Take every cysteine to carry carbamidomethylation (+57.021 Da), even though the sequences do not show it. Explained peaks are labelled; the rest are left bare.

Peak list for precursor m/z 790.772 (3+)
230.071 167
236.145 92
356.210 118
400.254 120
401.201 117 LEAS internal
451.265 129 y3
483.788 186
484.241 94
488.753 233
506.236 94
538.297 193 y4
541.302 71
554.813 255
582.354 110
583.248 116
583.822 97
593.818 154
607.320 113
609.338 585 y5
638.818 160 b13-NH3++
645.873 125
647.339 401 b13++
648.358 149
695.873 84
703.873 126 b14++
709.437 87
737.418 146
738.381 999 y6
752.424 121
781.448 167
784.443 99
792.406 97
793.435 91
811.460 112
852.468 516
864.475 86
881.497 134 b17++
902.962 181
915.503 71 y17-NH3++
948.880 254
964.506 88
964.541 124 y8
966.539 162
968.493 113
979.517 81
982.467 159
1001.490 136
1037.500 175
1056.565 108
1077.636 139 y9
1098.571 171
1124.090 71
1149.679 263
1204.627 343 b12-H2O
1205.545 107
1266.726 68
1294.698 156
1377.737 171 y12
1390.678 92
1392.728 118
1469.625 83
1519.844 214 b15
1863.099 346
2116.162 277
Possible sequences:
1) QKPGIGLDAINDALLLEASIYR [90%]
Modified residues: none
Formula: C106H176N28O33
Bonds covered: 8 of 21
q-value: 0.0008
Observed mass: 2369.294 Da
Residues the ladder does not order: Q1-I10, N11-A13, I20-R22

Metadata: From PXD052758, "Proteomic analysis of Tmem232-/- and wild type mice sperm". The sample was taken from Mus musculus. The sample: material: sperm from caudal epididymis; time: 8 weeks old; multiplexed genotypes: Tmem232 knockout and wild type. Protein cleavage by trypsin. Instrument for these spectra: timsTOF Pro. The peak lists were processed by MaxQuant, which moves fragments of known charge to their 1+ m/z.